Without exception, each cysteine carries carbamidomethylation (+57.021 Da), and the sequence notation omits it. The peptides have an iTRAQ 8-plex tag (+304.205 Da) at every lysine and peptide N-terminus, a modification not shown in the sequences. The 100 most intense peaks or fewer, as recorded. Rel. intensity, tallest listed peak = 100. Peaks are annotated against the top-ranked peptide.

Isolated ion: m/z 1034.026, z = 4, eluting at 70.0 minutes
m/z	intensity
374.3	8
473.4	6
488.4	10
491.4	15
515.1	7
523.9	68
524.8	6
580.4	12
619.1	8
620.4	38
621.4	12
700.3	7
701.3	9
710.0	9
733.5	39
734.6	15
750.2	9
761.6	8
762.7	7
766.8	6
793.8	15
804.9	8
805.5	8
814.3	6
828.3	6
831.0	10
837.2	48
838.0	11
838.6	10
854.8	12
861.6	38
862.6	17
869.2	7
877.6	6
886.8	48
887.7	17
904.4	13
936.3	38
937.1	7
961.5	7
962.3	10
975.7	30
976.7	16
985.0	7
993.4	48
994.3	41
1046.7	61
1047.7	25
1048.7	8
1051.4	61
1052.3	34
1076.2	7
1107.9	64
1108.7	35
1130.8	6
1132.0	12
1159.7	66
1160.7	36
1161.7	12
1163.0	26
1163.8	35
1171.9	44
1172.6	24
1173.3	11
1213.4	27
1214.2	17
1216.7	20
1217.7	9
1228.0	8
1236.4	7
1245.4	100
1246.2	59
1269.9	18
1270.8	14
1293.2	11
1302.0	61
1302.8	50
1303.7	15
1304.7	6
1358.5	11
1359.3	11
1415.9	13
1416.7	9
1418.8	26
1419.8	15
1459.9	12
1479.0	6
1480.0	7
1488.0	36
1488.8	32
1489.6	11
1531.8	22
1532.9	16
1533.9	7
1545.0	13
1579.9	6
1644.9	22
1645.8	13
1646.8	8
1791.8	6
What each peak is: 473.4 b2-H2O, 488.4 b6²⁺, 491.4 b2, 580.4 b8²⁺, 620.4 b3, 621.4 b3 13C, 710.0 b11²⁺, 733.5 b4, 734.6 b4 13C, 750.2 y13²⁺, 793.8 y14²⁺, 837.2 y15²⁺, 861.6 b5, 862.6 b5 13C, 936.3 y17²⁺, 975.7 b6, 976.7 b6 13C, 993.4 y18²⁺, 1046.7 b7, 1047.7 b7 13C, 1051.4 y19²⁺, 1107.9 y20²⁺, 1159.7 b8, 1160.7 b8 13C, 1171.9 y21²⁺, 1216.7 b9, 1217.7 b9 13C, 1236.4 y22-H2O²⁺, 1245.4 y22²⁺, 1302.0 y23²⁺, 1358.5 y24²⁺, 1415.9 y25²⁺, 1418.8 b11, 1419.8 b11 13C, 1488.0 y27²⁺, 1531.8 b12, 1532.9 b12 13C, 1579.9 y29²⁺, 1644.9 b13, 1645.8 b13 13C
Top candidate: SVEIQNALGSDIIM(ox)QLDDVVSSTVTGPRVEEAM(ox)HR
Probability correct: 99%
Modified residues: oxidation on M14 and oxidation on M33
Molecular formula: C166[13C]7H290N49[15N]O62S2
Explained intensity: 55%
Bond coverage: 20 of 34
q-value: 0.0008
Protein match: Queuine tRNA-ribosyltransferase catalytic subunit 1 (Qtrt1, Q4QR99)
Residues: 143-177
Measured neutral mass: 4132.075 Da
Order not shown by the fragments: S1-V2, T23-R35

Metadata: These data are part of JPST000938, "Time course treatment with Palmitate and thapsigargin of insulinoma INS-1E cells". Organism of origin: Rattus rattus. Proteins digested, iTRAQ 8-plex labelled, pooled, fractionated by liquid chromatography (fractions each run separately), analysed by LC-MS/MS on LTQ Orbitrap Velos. Experimental condition: material: INS-1E insulinoma cells; strain: INS-1E. The digestion used trypsin. Note that the data were acquired on LTQ Orbitrap Velos with CID fragmentation. Fragment masses are of low resolution, good to about 0.5 m/z.